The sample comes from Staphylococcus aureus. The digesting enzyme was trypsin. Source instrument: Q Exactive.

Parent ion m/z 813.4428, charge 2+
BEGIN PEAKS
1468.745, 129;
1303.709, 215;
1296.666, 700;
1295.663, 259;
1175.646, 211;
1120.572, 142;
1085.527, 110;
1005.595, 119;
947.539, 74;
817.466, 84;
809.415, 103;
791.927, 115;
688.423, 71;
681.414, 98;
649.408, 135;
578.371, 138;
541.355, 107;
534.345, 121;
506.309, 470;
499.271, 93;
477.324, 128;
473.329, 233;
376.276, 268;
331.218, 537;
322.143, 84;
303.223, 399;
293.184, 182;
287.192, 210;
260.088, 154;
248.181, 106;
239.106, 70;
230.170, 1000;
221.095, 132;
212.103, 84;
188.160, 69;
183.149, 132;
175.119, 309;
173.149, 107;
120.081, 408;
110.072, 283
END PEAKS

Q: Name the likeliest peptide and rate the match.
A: (+229.16)-TPIFESTDLFAR, probability 99%

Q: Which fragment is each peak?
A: 120.081 (Imm-F); 175.119 (y1); 230.170 (intact tag); 303.223 (a1); 331.218 (b1); 506.309 (y4); 541.355 (b3); 688.423 (b4); 809.415 (y7); 817.466 (b5); 1085.527 (y9); 1120.572 (b8); 1295.663 (y11)